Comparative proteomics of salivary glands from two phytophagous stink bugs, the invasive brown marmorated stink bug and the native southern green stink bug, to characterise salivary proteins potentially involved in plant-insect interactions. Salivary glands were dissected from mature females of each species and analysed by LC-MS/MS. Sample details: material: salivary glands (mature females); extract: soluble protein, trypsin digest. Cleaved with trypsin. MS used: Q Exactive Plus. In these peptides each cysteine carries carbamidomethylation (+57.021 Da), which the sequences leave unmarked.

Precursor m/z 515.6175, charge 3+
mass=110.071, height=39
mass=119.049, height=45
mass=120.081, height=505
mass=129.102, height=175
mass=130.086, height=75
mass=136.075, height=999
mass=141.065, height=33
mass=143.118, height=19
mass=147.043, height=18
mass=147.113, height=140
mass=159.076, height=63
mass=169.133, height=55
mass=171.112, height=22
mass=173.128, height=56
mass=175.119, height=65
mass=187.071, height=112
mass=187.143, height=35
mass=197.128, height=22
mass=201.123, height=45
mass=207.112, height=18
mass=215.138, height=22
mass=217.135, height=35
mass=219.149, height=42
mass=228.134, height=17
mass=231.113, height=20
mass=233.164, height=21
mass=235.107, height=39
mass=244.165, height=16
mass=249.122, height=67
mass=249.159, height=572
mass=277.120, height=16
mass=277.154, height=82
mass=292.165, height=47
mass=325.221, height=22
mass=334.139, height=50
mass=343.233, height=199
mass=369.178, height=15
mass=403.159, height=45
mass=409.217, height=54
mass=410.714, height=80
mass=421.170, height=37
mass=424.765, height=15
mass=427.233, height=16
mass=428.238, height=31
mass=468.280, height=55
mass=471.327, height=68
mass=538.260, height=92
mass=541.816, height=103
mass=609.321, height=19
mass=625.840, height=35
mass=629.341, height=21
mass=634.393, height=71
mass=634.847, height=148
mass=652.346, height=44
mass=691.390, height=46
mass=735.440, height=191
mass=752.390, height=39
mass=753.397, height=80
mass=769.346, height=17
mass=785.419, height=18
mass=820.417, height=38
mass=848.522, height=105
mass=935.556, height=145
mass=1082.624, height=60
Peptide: YLGEFSLTYKPVK
Chance of being right: 0.99
Molecular formula: C75H113N15O20 | Share of listed intensity explained: 82% | Cleavages seen: 10 of 12 | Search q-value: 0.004 | Cleavage: one end was not made by the enzyme | Stretches of unproven order: G3-E4, P11-V12
Annotated peaks:
mass=110.071, height=39 unassigned
mass=119.049, height=45 unassigned
mass=120.081, height=505 immonium F
mass=129.102, height=175 y1-H2O
mass=130.086, height=75 y1-NH3
mass=136.075, height=999 immonium Y
mass=141.065, height=33 unassigned
mass=143.118, height=19 LG-CO internal
mass=147.043, height=18 unassigned
mass=147.113, height=140 y1
mass=159.076, height=63 GE-CO internal
mass=169.133, height=55 PV-CO internal
mass=171.112, height=22 LG internal
mass=173.128, height=56 SL-CO internal
mass=175.119, height=65 unassigned
mass=187.071, height=112 GE internal
mass=187.143, height=35 LT-CO internal
mass=197.128, height=22 PV internal
mass=201.123, height=45 SL internal
mass=207.112, height=18 FS-CO internal
mass=215.138, height=22 LT internal
mass=217.135, height=35 unassigned
mass=219.149, height=42 unassigned
mass=228.134, height=17 unassigned
mass=231.113, height=20 unassigned
mass=233.164, height=21 unassigned
mass=235.107, height=39 FS internal
mass=244.165, height=16 unassigned
mass=249.122, height=67 EF-CO internal
mass=249.159, height=572 a2
mass=277.120, height=16 EF internal
mass=277.154, height=82 b2
mass=292.165, height=47 YK internal
mass=325.221, height=22 y3-H2O
mass=334.139, height=50 GEF internal
mass=343.233, height=199 y3
mass=369.178, height=15 unassigned
mass=403.159, height=45 unassigned
mass=409.217, height=54 unassigned
mass=410.714, height=80 unassigned
mass=421.170, height=37 GEFS internal
mass=424.765, height=15 y7 2+
mass=427.233, height=16 unassigned
mass=428.238, height=31 unassigned
mass=468.280, height=55 y8 2+
mass=471.327, height=68 y4
mass=538.260, height=92 unassigned
mass=541.816, height=103 y9 2+
mass=609.321, height=19 unassigned
mass=625.840, height=35 y11-H2O 2+
mass=629.341, height=21 unassigned
mass=634.393, height=71 y5
mass=634.847, height=148 y11 2+
mass=652.346, height=44 unassigned
mass=691.390, height=46 y12 2+
mass=735.440, height=191 y6
mass=752.390, height=39 unassigned
mass=753.397, height=80 unassigned
mass=769.346, height=17 unassigned
mass=785.419, height=18 unassigned
mass=820.417, height=38 unassigned
mass=848.522, height=105 y7
mass=935.556, height=145 y8
mass=1082.624, height=60 y9